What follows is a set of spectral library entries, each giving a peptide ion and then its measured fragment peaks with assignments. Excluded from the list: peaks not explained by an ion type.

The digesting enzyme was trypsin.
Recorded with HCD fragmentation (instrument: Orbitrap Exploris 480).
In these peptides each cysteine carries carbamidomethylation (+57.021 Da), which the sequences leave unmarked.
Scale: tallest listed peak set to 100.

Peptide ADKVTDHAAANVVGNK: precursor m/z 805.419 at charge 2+
MZ=129.102 intensity=100 annotation=y1-H2O
MZ=318.177 intensity=67 annotation=y3
MZ=796.906 intensity=65 annotation=precursor-NH3(2+)
MZ=980.522 intensity=61 annotation=y10
MZ=712.387 intensity=55 annotation=y14(2+)
MZ=1196.605 intensity=53 annotation=y12
MZ=414.236 intensity=39 annotation=b4
MZ=1292.665 intensity=36 annotation=b13
MZ=630.308 intensity=35 annotation=b6
MZ=772.434 intensity=33 annotation=y8
MZ=1193.595 intensity=32 annotation=b12
MZ=417.245 intensity=31 annotation=y4
MZ=843.471 intensity=28 annotation=y9
MZ=1095.553 intensity=28 annotation=y11
MZ=767.371 intensity=24 annotation=b7
MZ=648.336 intensity=24 annotation=y13(2+)
MZ=838.407 intensity=24 annotation=b8
MZ=597.303 intensity=23 annotation=b12(2+)
MZ=261.156 intensity=22 annotation=y2
MZ=909.444 intensity=18 annotation=b9
MZ=147.113 intensity=17 annotation=y1
MZ=701.395 intensity=17 annotation=y7
MZ=1094.532 intensity=17 annotation=b11
MZ=396.225 intensity=15 annotation=b4-H2O
MZ=547.767 intensity=15 annotation=b11(2+)
MZ=315.167 intensity=13 annotation=b3
MZ=1349.667 intensity=12 annotation=b14
MZ=1295.675 intensity=12 annotation=y13
MZ=516.315 intensity=10 annotation=y5
MZ=297.158 intensity=10 annotation=b3-H2O
MZ=244.131 intensity=9 annotation=y2-NH3
MZ=515.287 intensity=8 annotation=b5
MZ=732.357 intensity=8 annotation=b15(2+)
MZ=110.072 intensity=7 annotation=imm H
MZ=703.385 intensity=7 annotation=y14-H2O(2+)
MZ=217.082 intensity=7 annotation=internal TD
MZ=130.087 intensity=7 annotation=y1-NH3
Certainty: confident, 99%